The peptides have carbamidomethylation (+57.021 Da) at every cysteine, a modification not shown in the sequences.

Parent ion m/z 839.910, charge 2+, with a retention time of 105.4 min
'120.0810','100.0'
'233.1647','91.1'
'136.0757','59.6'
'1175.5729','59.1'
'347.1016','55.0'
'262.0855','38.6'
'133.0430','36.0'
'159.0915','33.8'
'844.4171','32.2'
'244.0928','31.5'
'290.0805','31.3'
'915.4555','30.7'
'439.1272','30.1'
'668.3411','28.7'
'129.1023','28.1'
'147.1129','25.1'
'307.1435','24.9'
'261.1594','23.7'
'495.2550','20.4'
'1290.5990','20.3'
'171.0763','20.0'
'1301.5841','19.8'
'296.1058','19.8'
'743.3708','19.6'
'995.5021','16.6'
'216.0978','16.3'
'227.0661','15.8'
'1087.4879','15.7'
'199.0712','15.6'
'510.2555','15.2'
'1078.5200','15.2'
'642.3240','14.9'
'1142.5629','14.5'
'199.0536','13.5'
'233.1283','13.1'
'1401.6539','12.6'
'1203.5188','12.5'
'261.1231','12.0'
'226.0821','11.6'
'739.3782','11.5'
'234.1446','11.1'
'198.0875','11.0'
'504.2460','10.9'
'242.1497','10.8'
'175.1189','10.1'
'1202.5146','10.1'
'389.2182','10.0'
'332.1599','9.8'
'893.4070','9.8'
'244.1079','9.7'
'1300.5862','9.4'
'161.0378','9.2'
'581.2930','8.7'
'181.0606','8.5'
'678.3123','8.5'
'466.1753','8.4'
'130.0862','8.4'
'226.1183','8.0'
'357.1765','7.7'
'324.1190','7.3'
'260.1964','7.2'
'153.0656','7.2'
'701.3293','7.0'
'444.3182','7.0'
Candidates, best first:
#1 FIQDPYATTFGGFSK (99%)
Mods: none
Calculated monoisotopic mass: 1677.8039 Da
Observed mass: 1677.805 Da
Residues the ladder does not order: F1-I2, G11-F13
Peak identities: 120.0810 is imm. F, 129.1023 is y1-H2O, 130.0862 is y1-NH3, 136.0757 is imm. Y, 147.1129 is y1, 216.0978 is internal-QD-CO, 233.1283 is internal-PY-CO, 233.1647 is a2, 234.1446 is y2, 242.1497 is internal-IQ, 244.0928 is internal-QD, 261.1231 is internal-PY, 261.1594 is b2, 332.1599 is internal-PYA, 357.1765 is internal-IQD, 389.2182 is b3, 495.2550 is y5, 504.2460 is b4, 642.3240 is y6, 743.3708 is y7, 844.4171 is y8, 915.4555 is y9, 1078.5200 is y10, 1175.5729 is y11, 1290.5990 is y12

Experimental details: The analysed material came from Dicentrarchus labrax. The sample: material: liver; time: 85 days of feeding. Enzyme: trypsin. Which instrument? Q Exactive.